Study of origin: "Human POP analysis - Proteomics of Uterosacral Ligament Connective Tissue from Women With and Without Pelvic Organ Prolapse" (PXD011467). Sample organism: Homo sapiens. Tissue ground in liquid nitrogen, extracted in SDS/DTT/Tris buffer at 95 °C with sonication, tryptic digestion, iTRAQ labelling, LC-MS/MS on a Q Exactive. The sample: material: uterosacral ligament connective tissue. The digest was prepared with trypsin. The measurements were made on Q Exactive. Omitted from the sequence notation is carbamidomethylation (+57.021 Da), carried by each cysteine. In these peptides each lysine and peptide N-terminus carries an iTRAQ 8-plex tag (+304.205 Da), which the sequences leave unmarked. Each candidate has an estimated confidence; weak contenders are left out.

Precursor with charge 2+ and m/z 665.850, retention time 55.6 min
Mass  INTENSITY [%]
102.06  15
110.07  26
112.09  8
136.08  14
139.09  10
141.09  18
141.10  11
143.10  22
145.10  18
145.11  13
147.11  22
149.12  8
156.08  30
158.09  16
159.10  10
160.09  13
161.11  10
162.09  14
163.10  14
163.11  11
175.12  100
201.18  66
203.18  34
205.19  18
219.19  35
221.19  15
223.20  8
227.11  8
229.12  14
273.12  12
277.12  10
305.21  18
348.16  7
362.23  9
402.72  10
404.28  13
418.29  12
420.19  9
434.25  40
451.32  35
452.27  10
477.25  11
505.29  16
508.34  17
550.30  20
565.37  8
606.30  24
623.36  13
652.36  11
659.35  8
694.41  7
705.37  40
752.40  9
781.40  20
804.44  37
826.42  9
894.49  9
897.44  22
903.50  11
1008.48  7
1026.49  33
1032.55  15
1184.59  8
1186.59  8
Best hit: EAFELFDR [almost certain, 99%]
Theoretical neutral mass: 1329.6872 Da
Matched intensity: 28%
Bond coverage: 6 of 7
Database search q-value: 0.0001
Protein match: Myosin light chain 6B (MYL6B, P14649)
Location: 71-78
Taxon: Homo sapiens
Residues the ladder does not order: F6-D7
Peak assignments: 102.06 is imm. E, 112.09 is imm. R-NH3, 158.09 is y1-NH3, 175.12 is y1, 273.12 is y2-NH3, 348.16 is int. AFE, 420.19 is y3-NH3, 434.25 is b1, 505.29 is b2, 550.30 is y4, 652.36 is b3, 781.40 is b4, 826.42 is y6, 894.49 is b5, 897.44 is y7